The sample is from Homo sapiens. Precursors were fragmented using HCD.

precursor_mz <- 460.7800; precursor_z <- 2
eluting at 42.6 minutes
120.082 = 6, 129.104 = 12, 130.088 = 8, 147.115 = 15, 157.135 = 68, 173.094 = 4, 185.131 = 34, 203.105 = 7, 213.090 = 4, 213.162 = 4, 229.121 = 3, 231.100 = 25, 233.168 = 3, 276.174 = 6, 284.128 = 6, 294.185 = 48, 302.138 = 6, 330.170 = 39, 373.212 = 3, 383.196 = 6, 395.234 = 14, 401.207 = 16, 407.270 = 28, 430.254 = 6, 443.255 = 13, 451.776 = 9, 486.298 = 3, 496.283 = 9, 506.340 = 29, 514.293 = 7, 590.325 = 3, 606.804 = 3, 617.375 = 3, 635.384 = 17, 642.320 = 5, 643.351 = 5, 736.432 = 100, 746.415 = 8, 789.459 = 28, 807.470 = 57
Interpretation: LATEVIFK (0.99)
Mods: none; Calculated monoisotopic mass: 919.5379 Da; Precursor mass error: +8.2 ppm; Matched intensity: 94%; Cleavages seen: 7 of 7; Species: Homo sapiens; Neutral mass: 919.545 Da; Stretches of unproven order: none
Fragment ions: [(736.432, "y(6)"), (157.135, "a(2)"), (807.470, "y(7)"), (294.185, "y(2)"), (330.170, "int(TEV)"), (185.131, "b(2)"), (506.340, "y(4)"), (789.459, "y(7)-H2O"), (407.270, "y(3)"), (231.100, "int(TE)"), (635.384, "y(5)"), (401.207, "int(ATEV)"), (147.115, "y(1)"), (395.234, "y(7)-H2O^2"), (443.255, "int(TEVI)"), (129.104, "y(1)-H2O"), (496.283, "b(5)-H2O"), (451.776, "p-H2O^2"), (130.088, "y(1)-NH3"), (203.105, "int(TE-CO)"), (514.293, "b(5)"), (302.138, "int(ATE)"), (276.174, "y(2)-H2O"), (120.082, "Imm-F"), (284.128, "int(ATE-H2O)"), (213.162, "int(VI)"), (213.090, "int(TE-H2O)"), (173.094, "int(AT)"), (486.298, "a(5)"), (229.121, "int(EV)"), (617.375, "y(5)-H2O")]